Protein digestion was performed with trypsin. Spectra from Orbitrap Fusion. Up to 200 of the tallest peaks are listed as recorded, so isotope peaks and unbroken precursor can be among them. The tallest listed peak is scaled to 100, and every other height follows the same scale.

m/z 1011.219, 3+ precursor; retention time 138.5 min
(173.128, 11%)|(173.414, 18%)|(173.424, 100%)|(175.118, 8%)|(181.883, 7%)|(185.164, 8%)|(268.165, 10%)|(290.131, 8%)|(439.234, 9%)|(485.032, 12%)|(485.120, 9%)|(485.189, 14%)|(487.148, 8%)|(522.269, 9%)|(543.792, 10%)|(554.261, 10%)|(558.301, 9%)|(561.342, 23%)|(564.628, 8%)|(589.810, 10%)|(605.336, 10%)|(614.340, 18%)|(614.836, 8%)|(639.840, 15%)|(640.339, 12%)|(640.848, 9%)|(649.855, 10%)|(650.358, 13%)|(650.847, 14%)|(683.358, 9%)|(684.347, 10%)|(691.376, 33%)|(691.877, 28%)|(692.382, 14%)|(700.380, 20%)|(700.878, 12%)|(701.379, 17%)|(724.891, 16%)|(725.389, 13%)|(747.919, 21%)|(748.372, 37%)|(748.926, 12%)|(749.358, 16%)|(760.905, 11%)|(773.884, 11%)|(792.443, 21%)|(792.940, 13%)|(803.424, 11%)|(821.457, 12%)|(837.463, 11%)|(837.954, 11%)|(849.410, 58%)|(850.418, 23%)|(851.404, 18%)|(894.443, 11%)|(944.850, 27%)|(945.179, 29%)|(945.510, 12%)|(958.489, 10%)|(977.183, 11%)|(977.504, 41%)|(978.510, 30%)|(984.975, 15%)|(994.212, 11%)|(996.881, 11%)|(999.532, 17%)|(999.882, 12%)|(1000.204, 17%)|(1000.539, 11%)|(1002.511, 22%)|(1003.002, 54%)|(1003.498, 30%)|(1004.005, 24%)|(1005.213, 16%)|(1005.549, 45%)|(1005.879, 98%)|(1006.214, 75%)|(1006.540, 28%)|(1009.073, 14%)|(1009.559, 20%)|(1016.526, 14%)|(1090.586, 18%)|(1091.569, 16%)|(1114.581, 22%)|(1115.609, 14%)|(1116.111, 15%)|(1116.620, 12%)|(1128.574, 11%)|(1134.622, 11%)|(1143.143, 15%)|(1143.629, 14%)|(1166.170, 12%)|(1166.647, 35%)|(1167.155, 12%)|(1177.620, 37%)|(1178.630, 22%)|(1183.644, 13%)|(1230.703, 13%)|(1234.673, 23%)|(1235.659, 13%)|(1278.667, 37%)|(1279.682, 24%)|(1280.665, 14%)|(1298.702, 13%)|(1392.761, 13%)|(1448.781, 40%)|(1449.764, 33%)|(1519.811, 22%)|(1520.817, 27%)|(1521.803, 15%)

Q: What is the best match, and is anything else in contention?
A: SLGSNNKTNVVLATLAGLTSLKTPEEFAR
P(correct): 0.99
Also possible: none close

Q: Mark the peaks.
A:
ion	m/z
a2	173.13
y1	175.12
y4	522.27
b12-H2O^2	605.34
b12^2	614.34
b12^2 M+1	614.84
y11^2	639.84
y11^2 M+1	640.34
b13^2	649.86
b13^2 M+1	650.36
b7-H2O	683.36
b14-H2O^2	691.38
b14-H2O^2 M+1	691.88
b14-H2O^2 M+2	692.38
b14^2	700.38
b14^2 M+1	700.88
b14^2 M+2	701.38
y13^2	724.89
y13^2 M+1	725.39
b15-H2O^2	747.92
y6	748.37
b16^2	792.44
b16^2 M+1	792.94
y7	849.41
y7 M+1	850.42
y8	977.50
y8 M+1	978.51
precursor-H2O^3	1005.21
precursor-NH3^3	1005.55
precursor-NH3^3 M+1	1005.88
precursor-NH3^3 M+2	1006.21
precursor-NH3^3 M+3	1006.54
y19^2	1009.07
y9	1090.59
b11	1114.58
y21^2	1115.61
y21^2 M+1	1116.11
y21^2 M+2	1116.62
y22^2	1166.17
y10	1177.62
y10 M+1	1178.63
y11	1278.67
b13	1298.70
y13	1448.78
y14	1519.81
y14 M+1	1520.82

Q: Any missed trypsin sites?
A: Yes; the enzyme missed 2, after K7 and K22.

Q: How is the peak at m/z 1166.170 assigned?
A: That's y22^2 at m/z 1166.170, in other words the last 22 residues (TNVVLATLAGLTSLKTPEEFAR), charge 2+.

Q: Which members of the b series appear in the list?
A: b11, b12, b13, b14 and b16.